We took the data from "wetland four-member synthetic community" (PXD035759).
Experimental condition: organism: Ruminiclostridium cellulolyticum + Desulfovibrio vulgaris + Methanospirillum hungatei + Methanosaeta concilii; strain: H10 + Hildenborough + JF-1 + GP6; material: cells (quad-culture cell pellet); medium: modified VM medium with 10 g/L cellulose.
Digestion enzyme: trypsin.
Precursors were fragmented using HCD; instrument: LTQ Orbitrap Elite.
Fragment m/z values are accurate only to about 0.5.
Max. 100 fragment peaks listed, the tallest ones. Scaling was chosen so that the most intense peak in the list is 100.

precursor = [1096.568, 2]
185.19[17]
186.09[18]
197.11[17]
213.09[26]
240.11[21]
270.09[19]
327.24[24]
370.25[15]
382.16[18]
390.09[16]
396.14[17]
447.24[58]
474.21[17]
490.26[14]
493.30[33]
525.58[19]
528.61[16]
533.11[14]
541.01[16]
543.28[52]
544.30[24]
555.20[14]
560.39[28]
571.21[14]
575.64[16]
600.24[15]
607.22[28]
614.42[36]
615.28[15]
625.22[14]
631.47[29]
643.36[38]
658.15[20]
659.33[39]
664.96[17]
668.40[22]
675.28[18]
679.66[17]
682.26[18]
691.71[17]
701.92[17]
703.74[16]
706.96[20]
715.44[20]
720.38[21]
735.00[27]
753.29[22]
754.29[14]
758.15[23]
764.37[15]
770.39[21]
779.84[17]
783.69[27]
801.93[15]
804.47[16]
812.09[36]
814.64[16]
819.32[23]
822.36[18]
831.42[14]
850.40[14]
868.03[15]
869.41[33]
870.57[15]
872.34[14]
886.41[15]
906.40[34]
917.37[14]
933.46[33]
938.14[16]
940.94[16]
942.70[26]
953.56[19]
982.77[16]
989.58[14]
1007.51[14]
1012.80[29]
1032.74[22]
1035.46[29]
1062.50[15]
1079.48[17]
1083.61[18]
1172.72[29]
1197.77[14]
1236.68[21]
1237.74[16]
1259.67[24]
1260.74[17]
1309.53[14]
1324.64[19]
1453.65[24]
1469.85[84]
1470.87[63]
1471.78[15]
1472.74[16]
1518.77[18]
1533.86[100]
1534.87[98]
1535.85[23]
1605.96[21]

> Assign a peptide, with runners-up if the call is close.
VLGGFNAPISGFVNVLNGNM[Oxidation]R [firm, 99%]

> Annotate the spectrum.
{"y4": 493.30, "y5 +N": 607.22, "y6 +L": 720.38, "y7 +V": 819.32, "y8 +N": 933.46, "y11 +GFV": 1236.68, "y14 +PIS": 1533.86, "b2 +VL": 213.09, "b3 +G": 270.09, "b4 +G": 327.24, "b5 +F": 474.21, "b7 +NA": 659.33, "b9 +PI": 869.41, "b13": 1259.67, "b15 +NV": 1472.74, "b6-NH3": 571.21, "a2": 185.19, "a6": 560.39, "b9+i": 870.57, "y11+i": 1237.74, "b13+i": 1260.74, "y14+i": 1534.87}

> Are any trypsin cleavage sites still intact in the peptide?
It has none.